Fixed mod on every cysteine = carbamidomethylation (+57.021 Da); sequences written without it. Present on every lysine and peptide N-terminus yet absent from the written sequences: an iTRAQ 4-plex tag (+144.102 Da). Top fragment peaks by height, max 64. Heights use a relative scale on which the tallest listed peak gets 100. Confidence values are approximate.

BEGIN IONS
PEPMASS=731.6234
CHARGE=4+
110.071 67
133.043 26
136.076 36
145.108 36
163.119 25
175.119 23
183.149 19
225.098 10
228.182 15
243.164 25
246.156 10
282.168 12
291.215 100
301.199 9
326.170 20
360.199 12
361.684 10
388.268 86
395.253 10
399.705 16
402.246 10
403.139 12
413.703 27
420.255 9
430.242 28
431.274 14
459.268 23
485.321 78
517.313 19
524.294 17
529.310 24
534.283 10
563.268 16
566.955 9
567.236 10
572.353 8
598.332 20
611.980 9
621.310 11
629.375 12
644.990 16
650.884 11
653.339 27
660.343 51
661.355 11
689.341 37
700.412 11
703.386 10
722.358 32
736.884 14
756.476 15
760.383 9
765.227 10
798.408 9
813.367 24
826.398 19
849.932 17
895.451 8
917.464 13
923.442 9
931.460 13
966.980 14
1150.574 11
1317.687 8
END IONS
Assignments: y1 +K = 291.215, y2 +P = 388.268, y3 +P = 485.321, y3 2+ = 243.164, y4 +S = 572.353, y5 +G = 629.375, y6 +A = 700.412, b2 +VG = 301.199, b3 +E = 430.242, b4 +V = 529.310, b5 +C = 689.341, b6 +H = 826.398, b6 2+ = 413.703, b10 2+ = 736.884, b12 2+ +PE = 849.932, b12 3+ = 566.955, b13 2+ +Y = 931.460, b13 3+ = 621.310, b14 2+ +A = 966.980, b14 3+ = 644.990, a3 = 402.246, a6 = 798.408, TCK internal = 534.283, immonium H = 110.071, immonium C(cam) = 133.043, immonium Y = 136.076, whole tag = 145.108
Call: VGEVCHITCKPEYAYGAAGSPPK - 0.99
Mods: only the fixed ones
Theoretical neutral mass: 2922.4734 Da
Error: -3.0 ppm
Cleavages seen: 15 of 22
Source protein: Peptidyl-prolyl cis-trans isomerase FKBP4 (Fkbp4, P30416)
Residues: 99-121
Protein's organism: Mus musculus

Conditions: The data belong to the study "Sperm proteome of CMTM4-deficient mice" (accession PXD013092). This sample is of Mus musculus origin. Sample conditions: material: sperm; itraq mix: Cmtm4 knockout and wild type. Digestion enzyme: trypsin. Instrument: Q Exactive.